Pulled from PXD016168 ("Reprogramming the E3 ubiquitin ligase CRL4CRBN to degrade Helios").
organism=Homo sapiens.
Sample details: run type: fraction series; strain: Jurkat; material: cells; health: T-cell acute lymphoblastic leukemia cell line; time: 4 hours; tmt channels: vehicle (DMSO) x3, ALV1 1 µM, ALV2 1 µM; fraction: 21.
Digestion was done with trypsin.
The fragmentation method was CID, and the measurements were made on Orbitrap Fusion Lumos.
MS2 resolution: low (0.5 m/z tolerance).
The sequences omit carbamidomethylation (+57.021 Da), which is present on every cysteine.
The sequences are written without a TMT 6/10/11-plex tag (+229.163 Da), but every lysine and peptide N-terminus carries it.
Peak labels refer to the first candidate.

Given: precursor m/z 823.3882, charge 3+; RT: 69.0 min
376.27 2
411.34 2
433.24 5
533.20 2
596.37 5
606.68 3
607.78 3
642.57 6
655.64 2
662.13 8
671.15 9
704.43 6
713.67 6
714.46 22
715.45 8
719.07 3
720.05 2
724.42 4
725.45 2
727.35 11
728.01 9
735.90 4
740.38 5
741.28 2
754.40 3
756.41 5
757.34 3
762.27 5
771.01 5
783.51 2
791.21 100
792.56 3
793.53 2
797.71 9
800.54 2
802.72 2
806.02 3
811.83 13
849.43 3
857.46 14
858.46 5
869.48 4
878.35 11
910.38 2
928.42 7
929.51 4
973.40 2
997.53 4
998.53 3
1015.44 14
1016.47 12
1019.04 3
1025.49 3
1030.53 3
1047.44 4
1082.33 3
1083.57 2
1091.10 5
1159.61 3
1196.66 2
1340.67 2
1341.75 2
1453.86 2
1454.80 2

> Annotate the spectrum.
376.27 -> y4+; 433.24 -> y5+; 596.37 -> y6+; 756.41 -> y7+; 857.46 -> y8+; 928.42 -> y9+; 1015.44 -> y10+; 878.35 -> y18++; 714.46 -> b5+; 1196.66 -> b10+; 642.57 -> b11++; 1340.67 -> b12+; 671.15 -> b12++; 1453.86 -> b13+; 727.35 -> b13++; 771.01 -> b14++; 797.71 -> b15-H2O++; 715.45 -> b5+ 13C; 757.34 -> y7+ 13C; 858.46 -> y8+ 13C; 929.51 -> y9+ 13C; 1341.75 -> b12+ 13C; 1454.80 -> b13+ 13C

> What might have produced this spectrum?
#1 LGGPCPPSSNSGISATCYGSGGR, probability 99%

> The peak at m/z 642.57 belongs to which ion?
m/z 642.57 is labelled b11++, which refers to the first 11 residues (LGGPCPPSSNS), charge 2+.

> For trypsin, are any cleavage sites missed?
Missed sites: 0.

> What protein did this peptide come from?
Protein TMEPAI (PMEPA1, Q969W9), residues 202 to 224.